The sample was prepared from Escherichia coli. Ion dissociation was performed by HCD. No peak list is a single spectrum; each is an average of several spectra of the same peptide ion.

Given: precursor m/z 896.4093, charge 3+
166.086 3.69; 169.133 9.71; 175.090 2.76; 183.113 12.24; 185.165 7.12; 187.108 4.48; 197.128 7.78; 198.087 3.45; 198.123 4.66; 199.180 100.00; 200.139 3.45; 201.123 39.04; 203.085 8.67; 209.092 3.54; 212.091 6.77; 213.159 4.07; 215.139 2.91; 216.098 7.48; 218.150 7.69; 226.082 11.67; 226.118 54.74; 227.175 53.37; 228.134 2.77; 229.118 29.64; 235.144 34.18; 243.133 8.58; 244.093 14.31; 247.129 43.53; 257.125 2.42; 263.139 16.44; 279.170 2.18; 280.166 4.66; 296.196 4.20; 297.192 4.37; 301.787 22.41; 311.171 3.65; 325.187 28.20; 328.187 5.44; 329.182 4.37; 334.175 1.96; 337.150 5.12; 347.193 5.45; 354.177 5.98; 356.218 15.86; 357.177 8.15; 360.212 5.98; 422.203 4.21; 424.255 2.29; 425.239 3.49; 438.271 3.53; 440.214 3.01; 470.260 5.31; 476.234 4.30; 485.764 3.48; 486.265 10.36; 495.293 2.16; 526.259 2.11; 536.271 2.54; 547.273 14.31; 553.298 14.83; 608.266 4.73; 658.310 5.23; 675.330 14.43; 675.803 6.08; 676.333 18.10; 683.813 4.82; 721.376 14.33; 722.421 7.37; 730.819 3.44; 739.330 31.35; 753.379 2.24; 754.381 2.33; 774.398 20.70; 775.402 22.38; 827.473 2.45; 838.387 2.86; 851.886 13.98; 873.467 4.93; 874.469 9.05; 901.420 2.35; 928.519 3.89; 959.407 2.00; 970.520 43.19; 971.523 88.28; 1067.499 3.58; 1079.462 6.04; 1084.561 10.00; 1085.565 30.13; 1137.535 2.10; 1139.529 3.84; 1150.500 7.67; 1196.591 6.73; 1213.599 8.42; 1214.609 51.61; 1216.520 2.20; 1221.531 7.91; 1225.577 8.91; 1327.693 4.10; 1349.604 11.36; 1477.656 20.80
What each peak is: 970.52: y9; 201.12: a2; 229.12: b2; 774.40: y7; 675.33: y6; 547.27: y5; 1084.56: y10; 1213.60: y11; 1221.53: y20-NH3²⁺; 218.15: y2; 347.19: y3; 658.31: y6-NH3; 873.47: y8; 329.18: y3-H2O; 476.23: y4; 485.76: y9²⁺; 200.14: y2-H2O
Top hit: DLC[Carbamidomethyl]WDVMT[Phospho]FIIENPVVQAEEAK
Posterior probability: 99%
Mods: carbamidomethylation on C3 and phosphorylation on T8 | Calculated monoisotopic mass: 2686.2060 Da | Explained intensity: 18% | Bond coverage: 11 of 21 | Species: Escherichia coli | Residues the ladder does not order: D1-L2, C3-I11, A21-K22